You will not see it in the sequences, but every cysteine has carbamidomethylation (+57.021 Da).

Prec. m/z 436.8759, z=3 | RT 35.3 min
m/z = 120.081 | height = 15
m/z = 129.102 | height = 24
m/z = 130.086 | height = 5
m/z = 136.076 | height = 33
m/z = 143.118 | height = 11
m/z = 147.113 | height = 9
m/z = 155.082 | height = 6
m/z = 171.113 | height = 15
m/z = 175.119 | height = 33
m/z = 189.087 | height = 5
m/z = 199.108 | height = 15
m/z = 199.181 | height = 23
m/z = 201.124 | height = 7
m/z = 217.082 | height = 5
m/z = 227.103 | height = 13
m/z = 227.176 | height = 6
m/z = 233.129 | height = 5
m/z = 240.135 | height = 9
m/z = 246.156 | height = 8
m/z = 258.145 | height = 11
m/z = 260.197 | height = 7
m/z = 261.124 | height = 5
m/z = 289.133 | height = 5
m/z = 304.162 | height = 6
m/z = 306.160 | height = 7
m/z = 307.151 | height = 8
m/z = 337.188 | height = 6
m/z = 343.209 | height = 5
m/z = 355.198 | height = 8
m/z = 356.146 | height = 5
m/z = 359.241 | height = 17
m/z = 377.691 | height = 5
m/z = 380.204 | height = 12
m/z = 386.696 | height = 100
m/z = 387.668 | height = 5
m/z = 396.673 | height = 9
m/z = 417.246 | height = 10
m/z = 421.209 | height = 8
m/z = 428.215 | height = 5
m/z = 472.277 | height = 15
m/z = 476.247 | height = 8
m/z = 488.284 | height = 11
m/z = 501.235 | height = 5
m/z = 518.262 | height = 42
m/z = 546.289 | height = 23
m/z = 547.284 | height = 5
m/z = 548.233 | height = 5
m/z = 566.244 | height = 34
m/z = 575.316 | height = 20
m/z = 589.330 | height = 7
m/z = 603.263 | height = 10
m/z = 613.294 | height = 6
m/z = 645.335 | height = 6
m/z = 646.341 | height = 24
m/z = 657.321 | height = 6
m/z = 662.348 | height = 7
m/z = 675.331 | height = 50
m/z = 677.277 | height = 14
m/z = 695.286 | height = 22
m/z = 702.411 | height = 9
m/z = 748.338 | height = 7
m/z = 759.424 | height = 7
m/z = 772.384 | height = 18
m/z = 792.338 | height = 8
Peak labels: 175.119 -> y1; 189.087 -> a2; 217.082 -> b2; 246.156 -> y2; 359.241 -> y3; 488.284 -> y4; 575.316 -> y5; 603.263 -> b5
Proposed sequence: DTKEEMSELAR (highly likely)
Matched intensity: 13%
Bond coverage: 7 of 10
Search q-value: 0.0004
Order not fixed by the main ion series: D1-T2, K3-E5

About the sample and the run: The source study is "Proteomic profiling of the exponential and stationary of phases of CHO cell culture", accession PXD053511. Taxon: Cricetulus griseus. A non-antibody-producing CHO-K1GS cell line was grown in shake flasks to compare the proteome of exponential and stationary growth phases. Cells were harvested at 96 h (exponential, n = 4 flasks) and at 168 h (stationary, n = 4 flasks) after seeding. Recorded for this sample: strain: CHO-K1GS (non-antibody producing); material: cell pellet; medium: CD FortiCHO with 4 mM L-glutamine; treatment: cycloheximide before harvest; dose: 100 µg/ml for 5 min; time: 96 h (exponential phase). The peptides come from proteins digested with trypsin. Instrument: Orbitrap Eclipse; fragmentation: HCD.